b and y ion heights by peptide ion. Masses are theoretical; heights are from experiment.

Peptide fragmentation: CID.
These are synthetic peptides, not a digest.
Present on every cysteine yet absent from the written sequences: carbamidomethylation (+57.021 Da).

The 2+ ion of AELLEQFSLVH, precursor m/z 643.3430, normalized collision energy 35
1. 201.09 | 0.13 b2
2. 255.15 | 0.09 y2
3. 314.17 | 0.41 b3
4. 365.70 | 0.04 y6++
5. 368.23 | 0.35 y3
6. 427.26 | 0.22 b4
7. 430.22 | 0.07 y7++
8. 455.26 | 0.46 y4
9. 486.76 | 0.04 y8++
10. 543.30 | 0.78 y9++
11. 556.30 | 0.35 b5
12. 602.33 | 0.63 y5
13. 607.82 | 0.07 y10++
14. 684.36 | 0.22 b6
15. 730.39 | 0.52 y6
16. 831.42 | 0.33 b7
17. 859.43 | 1.00 y7
18. 918.46 | 0.37 b8
19. 972.51 | 0.43 y8
20. 1031.54 | 0.04 b9
21. 1085.60 | 0.20 y9
22. 1130.61 | 0.11 b10

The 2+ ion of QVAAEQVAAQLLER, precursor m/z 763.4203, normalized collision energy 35
1. 228.13 | 0.02 b2
2. 299.17 | 0.05 b3
3. 304.16 | 0.21 y2
4. 370.21 | 0.05 b4
5. 417.25 | 0.24 y3
6. 450.27 | 0.02 y8++
7. 499.25 | 0.12 b5
8. 514.30 | 0.02 y9++
9. 530.33 | 0.37 y4
10. 578.82 | 0.05 y10++
11. 614.34 | 0.07 y11++
12. 627.31 | 0.19 b6
13. 649.86 | 0.10 y12++
14. 658.39 | 0.38 y5
15. 699.39 | 0.20 y13++
16. 726.38 | 0.36 b7
17. 729.43 | 0.67 y6
18. 797.42 | 0.19 b8
19. 800.46 | 1.00 y7
20. 868.45 | 0.17 b9
21. 899.53 | 0.45 y8
22. 996.51 | 0.18 b10
23. 1027.59 | 0.38 y9
24. 1109.59 | 0.14 b11
25. 1156.63 | 0.23 y10
26. 1222.68 | 0.24 b12
27. 1227.67 | 0.17 y11
28. 1298.71 | 0.31 y12
29. 1351.72 | 0.15 b13
30. 1397.77 | 0.04 y13

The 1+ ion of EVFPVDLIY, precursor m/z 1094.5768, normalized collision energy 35
1. 572.31 | 0.05 b5
2. 687.33 | 0.03 b6
3. 719.40 | 0.29 y6
4. 800.42 | 0.32 b7
5. 866.47 | 0.25 y7
6. 913.50 | 1.00 b8

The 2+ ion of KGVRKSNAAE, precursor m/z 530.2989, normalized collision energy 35
1. 219.10 | 0.02 y2
2. 385.74 | 0.04 b7++
3. 404.18 | 0.05 y4
4. 421.25 | 0.22 b8++
5. 437.74 | 0.02 y8++
6. 441.29 | 0.04 b4
7. 456.77 | 1.00 b9++
8. 466.25 | 0.37 y9++
9. 491.21 | 0.02 y5
10. 569.39 | 0.05 b5
11. 619.30 | 0.04 y6
12. 656.42 | 0.02 b6
13. 770.46 | 0.03 b7
14. 841.50 | 0.03 b8
15. 912.54 | 0.02 b9
16. 931.50 | 0.10 y9

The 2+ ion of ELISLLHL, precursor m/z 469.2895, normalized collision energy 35
1. 243.13 | 0.16 b2
2. 269.16 | 0.19 y2
3. 348.23 | 0.33 y6++
4. 356.22 | 0.18 b3
5. 382.24 | 0.64 y3
6. 403.74 | 0.20 b7++
7. 404.77 | 0.03 y7++
8. 495.33 | 0.38 y4
9. 556.33 | 0.02 b5
10. 582.36 | 1.00 y5
11. 669.42 | 0.05 b6
12. 695.45 | 0.23 y6
13. 806.48 | 0.09 b7

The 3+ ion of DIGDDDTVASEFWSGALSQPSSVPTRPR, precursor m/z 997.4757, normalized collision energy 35
1. 313.69 | 0.01 y5++
2. 401.17 | 0.02 b4
3. 498.78 | 0.11 y9++
4. 516.19 | 0.02 b5
5. 606.33 | 0.04 y11++
6. 626.37 | 0.01 y5
7. 631.22 | 0.02 b6
8. 662.87 | 0.06 y12++
9. 698.39 | 0.02 y13++
10. 726.90 | 0.05 y14++
11. 732.27 | 0.06 b7
12. 770.42 | 0.08 y15++
13. 812.47 | 0.01 y7
14. 831.34 | 0.12 b8
15. 863.46 | 0.06 y16++
16. 899.51 | 0.02 y8
17. 902.37 | 0.06 b9
18. 936.99 | 0.16 y17++
19. 1045.03 | 0.42 y19++
20. 1080.55 | 1.00 y20++
21. 1118.45 | 0.03 b11
22. 1130.08 | 0.31 y21++
23. 1180.60 | 0.14 y22++
24. 1238.12 | 0.17 y23++
25. 1295.63 | 0.16 y24++
26. 1353.14 | 0.09 y25++
27. 1360.13 | 0.01 b26++
28. 1381.65 | 0.64 y26++
29. 1408.65 | 0.01 b27++
30. 1451.60 | 0.01 b13

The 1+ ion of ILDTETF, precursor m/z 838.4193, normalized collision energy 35
1. 267.13 | 0.04 y2
2. 342.20 | 0.09 b3
3. 396.18 | 0.03 y3
4. 443.25 | 0.17 b4
5. 497.22 | 0.06 y4
6. 572.29 | 0.83 b5
7. 612.25 | 0.07 y5
8. 673.34 | 1.00 b6
9. 725.34 | 0.04 y6